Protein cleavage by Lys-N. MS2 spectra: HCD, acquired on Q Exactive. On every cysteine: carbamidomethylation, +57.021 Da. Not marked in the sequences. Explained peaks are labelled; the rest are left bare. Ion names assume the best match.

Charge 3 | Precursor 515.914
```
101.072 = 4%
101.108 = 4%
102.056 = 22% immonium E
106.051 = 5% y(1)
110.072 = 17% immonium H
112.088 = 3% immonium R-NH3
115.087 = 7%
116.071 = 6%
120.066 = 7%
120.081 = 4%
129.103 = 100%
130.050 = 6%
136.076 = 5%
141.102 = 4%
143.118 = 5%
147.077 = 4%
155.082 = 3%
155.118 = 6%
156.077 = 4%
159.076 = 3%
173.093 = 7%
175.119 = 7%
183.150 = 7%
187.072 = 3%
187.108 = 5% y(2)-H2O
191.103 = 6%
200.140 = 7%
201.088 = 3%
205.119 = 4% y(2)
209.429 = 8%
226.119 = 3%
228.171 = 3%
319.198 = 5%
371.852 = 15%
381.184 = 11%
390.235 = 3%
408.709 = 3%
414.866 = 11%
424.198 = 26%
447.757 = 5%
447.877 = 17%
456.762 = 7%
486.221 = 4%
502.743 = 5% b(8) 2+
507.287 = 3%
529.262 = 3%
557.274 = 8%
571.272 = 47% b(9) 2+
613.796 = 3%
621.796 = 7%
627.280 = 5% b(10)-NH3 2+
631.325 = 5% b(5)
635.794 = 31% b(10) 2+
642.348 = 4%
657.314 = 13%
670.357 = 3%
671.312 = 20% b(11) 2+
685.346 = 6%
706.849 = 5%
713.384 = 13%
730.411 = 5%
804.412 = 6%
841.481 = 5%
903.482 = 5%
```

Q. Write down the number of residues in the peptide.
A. It contains 13 residues.

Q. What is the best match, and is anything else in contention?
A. RTLMECRGHEAVS
How sure: almost certain

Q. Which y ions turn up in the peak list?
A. y1 and y2.

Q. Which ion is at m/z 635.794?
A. That's b(10) 2+ at m/z 635.794, in other words the first 10 residues (RTLMECRGHE), charge 2+.

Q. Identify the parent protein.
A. Calcium-transporting ATPase (BOX15_Mlig031076g1, A0A267EDT2), residues 18 to 30 (not unique: other genes encoding it, 4).

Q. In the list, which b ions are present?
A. b5, b8, b9, b10 and b11.